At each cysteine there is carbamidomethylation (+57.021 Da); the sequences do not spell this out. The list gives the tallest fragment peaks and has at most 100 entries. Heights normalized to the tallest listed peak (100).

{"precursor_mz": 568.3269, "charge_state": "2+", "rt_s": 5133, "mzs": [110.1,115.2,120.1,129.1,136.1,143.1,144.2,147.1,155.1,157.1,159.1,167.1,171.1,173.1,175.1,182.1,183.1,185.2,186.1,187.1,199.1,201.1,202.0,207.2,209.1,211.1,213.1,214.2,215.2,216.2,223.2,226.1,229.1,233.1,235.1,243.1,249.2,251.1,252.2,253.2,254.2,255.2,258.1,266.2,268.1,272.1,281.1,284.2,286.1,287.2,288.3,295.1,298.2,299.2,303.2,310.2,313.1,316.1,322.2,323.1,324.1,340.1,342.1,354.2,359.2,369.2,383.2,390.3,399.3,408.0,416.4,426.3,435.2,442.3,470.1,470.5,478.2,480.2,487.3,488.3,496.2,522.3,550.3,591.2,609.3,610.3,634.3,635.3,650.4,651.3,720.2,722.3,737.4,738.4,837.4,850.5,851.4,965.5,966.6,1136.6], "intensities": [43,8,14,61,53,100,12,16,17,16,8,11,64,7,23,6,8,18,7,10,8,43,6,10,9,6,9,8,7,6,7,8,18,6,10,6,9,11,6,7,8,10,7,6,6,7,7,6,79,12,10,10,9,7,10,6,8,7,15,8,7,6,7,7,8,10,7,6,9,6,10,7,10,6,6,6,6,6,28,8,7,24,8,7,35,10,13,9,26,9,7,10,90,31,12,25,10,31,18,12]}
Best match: GLDISYALRK [very strong]
Modifications: none; Calculated mass: 1134.6397 Da; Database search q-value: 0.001; Observed mass: 1134.639 Da; Cleavage: one end was not made by the enzyme; Residues the ladder does not order: G1-L2
Annotation:
| m/z | ion |
|---|---|
| 129.1 | y1-H2O |
| 136.1 | imm Y |
| 143.1 | a2 |
| 147.1 | y1 |
| 171.1 | b2 |
| 258.1 | a3 |
| 268.1 | b3-H2O |
| 286.1 | b3 |
| 303.2 | y2 |
| 369.2 | y6 2+ |
| 399.3 | b4 or y3-NH3 |
| 416.4 | y3 |
| 487.3 | y4 |
| 488.3 | y4 iso1 |
| 650.4 | y5 |
| 651.3 | y5 iso1 |
| 720.2 | b7 |
| 737.4 | y6 |
| 738.4 | y6 iso1 |
| 850.5 | y7 |
| 851.4 | y7 iso1 |
| 965.5 | y8 |
| 966.6 | y8 iso1 |

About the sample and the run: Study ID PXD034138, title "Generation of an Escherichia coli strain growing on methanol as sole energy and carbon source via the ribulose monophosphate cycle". Organism(s): Escherichia coli. The study compares the proteome of an ancestral methanol-dependent Escherichia coli strain (BW25113 ΔfrmA ΔtpiA expressing mdh, hps and phi) grown on methanol plus pyruvate with that of an evolved synthetic methylotroph grown on methanol alone. Five biological replicate cultures per strain were harvested at mid-exponential phase and analysed by label-free proteomics. Experimental condition: material: cells. Proteolysis: trypsin. The spectra were recorded on Orbitrap Fusion Lumos. MS2 resolution: low (0.5 m/z tolerance).